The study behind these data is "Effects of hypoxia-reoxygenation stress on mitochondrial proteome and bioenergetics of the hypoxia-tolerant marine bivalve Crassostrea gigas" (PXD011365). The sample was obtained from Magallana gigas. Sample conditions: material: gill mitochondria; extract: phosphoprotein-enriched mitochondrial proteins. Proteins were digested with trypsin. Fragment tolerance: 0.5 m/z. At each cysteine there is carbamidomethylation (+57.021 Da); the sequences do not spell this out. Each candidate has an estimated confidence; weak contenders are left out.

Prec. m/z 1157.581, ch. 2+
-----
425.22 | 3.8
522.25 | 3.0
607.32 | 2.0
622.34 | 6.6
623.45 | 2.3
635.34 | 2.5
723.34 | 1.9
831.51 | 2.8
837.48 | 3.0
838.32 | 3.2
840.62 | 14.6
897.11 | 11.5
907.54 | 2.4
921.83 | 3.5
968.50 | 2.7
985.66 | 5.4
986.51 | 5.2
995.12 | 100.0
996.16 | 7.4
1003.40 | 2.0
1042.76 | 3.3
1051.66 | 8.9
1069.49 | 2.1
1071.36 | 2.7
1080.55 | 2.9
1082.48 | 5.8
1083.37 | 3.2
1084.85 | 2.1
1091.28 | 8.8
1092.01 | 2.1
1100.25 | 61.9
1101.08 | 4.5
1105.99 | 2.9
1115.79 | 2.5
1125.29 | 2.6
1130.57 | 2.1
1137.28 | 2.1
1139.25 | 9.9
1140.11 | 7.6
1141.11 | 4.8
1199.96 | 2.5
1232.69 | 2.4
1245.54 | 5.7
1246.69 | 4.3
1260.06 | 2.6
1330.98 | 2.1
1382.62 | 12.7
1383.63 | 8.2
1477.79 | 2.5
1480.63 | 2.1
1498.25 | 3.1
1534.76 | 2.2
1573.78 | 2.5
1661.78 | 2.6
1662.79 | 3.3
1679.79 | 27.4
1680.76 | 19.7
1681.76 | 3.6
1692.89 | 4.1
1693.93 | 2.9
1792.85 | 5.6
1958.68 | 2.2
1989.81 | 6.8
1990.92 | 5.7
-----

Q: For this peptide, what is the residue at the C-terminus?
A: It is lysine (K).

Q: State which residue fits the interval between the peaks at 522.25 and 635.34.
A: With a residue mass of 113.08, leucine or isoleucine (L/I) matches the gap of 113.09.

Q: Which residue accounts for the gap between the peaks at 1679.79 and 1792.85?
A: The observed gap, 113.06, agrees with the residue mass of leucine or isoleucine (L/I), 113.08.

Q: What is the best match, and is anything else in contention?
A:
1) DPIPVLPTVHYNMGGTPTNYK (99%)

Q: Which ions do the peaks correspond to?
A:
m/z 995.12: y18^2+
m/z 1100.25: y20^2+
m/z 1679.79: y15
m/z 1680.76: y15 iso1
m/z 840.62: y15^2+
m/z 1382.62: y12
m/z 897.11: y16^2+
m/z 1051.66: y19^2+ or b10-H2O
m/z 1091.28: y20-H2O^2+
m/z 1383.63: y12 iso1
m/z 622.34: y5
m/z 1082.48: y10
m/z 1245.54: y11
m/z 1792.85: y16
m/z 1246.69: y11 iso1
m/z 1692.89: b16
m/z 1662.79: y15-NH3
m/z 1083.37: y10 iso1
m/z 522.25: b5
m/z 837.48: y8
m/z 1693.93: b16 iso1
m/z 968.50: y9
m/z 1661.78: y15-H2O
m/z 1477.79: b13
m/z 635.34: b6
m/z 1573.78: b15-H2O
m/z 1232.69: b11
m/z 1534.76: b14
m/z 1069.49: b10
m/z 607.32: a6
m/z 723.34: y6

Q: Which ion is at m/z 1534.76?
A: The peak at m/z 1534.76 is the ion b14, which here means the first 14 residues (DPIPVLPTVHYNMG), charge 1+.

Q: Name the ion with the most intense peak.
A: The ion at m/z 995.12 is y18^2+, corresponding to the last 18 residues (PVLPTVHYNMGGTPTNYK), charge 2+.

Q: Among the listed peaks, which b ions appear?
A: b5, b6, b10, b11, b13, b14 and b16.